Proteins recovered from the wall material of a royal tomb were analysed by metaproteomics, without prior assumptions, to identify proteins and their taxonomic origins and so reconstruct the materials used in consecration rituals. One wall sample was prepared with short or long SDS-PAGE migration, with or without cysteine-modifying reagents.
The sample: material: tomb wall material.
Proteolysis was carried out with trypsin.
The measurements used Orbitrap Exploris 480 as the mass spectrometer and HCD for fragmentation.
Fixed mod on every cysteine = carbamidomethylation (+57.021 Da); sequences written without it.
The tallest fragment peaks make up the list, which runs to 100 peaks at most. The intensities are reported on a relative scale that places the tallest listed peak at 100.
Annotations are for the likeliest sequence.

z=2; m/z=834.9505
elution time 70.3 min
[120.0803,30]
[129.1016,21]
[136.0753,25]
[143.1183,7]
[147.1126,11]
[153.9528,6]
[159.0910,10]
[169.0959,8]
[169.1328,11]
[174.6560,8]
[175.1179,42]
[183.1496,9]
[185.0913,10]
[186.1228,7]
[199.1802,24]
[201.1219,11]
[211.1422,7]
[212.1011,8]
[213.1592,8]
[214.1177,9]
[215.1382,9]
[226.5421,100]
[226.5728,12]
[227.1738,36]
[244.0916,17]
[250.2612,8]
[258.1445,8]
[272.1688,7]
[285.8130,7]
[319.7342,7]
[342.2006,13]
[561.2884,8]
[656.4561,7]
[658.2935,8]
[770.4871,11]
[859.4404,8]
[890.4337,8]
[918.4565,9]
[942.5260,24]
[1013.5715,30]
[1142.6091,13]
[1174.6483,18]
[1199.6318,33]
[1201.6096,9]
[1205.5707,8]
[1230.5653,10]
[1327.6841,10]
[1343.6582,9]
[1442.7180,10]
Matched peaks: {"175.1179": "y1", "770.4871": "y7", "942.5260": "y9", "1013.5715": "y10", "1142.6091": "y11", "1199.6318": "y12", "1327.6841": "y13", "1442.7180": "y14", "227.1738": "b2", "342.2006": "b3", "199.1802": "a2", "244.0916": "int AGD"}
Best candidate: LLDQGQ(deam)AGDNVGLLVR
Reliability: almost certain
Elemental formula: C71H121N21O25
Monoisotopic mass: 1667.8842 Da
Bond coverage: 8 of 15
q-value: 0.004
Measured neutral mass: 1667.886 Da
Order taken from the database: G8-D9, N10-V15